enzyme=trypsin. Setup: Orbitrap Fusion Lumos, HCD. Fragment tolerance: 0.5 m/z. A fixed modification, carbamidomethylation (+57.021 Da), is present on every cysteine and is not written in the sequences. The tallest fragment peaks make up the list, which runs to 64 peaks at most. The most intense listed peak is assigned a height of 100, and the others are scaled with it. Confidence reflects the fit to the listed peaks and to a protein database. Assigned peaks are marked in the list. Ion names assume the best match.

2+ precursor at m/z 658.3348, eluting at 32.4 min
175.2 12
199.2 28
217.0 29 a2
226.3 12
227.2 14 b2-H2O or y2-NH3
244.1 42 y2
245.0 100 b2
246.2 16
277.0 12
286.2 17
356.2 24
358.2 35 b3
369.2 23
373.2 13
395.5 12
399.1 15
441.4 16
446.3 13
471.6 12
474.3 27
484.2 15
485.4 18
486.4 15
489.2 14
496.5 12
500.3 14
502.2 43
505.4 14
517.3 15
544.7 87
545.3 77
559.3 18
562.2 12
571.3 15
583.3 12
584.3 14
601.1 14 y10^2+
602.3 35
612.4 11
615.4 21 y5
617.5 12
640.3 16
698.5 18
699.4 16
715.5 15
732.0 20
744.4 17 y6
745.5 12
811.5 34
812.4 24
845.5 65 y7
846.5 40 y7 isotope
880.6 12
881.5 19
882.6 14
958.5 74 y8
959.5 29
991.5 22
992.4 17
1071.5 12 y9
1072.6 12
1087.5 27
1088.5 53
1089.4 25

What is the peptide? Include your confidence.
- DEILTEEELPK [98%]

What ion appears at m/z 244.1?
That peak, m/z 244.1, is y2: the last 2 residues (PK), charge 1+.

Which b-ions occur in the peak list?
b2 and b3.

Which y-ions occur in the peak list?
y2, y5, y6, y7, y8, y9 and y10.